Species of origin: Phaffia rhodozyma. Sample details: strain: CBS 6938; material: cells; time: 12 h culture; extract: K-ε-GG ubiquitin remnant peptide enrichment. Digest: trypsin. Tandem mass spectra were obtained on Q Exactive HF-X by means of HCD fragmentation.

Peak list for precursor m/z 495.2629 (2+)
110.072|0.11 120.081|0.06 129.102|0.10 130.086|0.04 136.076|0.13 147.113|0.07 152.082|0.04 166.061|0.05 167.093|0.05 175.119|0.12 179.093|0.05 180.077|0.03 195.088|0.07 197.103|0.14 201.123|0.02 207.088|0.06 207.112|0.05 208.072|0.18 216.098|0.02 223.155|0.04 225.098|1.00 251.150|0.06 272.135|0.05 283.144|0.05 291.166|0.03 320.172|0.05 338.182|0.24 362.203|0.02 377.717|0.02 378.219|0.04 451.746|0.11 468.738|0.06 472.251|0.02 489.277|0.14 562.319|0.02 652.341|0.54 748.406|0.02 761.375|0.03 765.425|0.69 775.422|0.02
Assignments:
- b2, 225.098
- y6, 765.425
- y5, 652.341
- b3, 338.182
- a2, 197.103
- y4, 489.277
- imm Y, 136.076
- y1, 175.119
- imm H, 110.072
- y7^2+, 451.746
- HL internal, 251.150
- b2-18, 207.088
- b3-18, 320.172
- y2-17, 272.135
- HL-28 internal, 223.155
- SL internal, 201.123
- y4-17, 472.251
ID: SHLYSLNR
Est. probability: 99%
Modifications: none
Formula: C43H68N14O13
Theoretical neutral mass: 988.5090 Da
Precursor mass error: +2.2 ppm
Intensity explained: 75%
Bond coverage: 5 of 7
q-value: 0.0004
Species: Phaffia rhodozyma
Order not shown by the fragments: S5-N7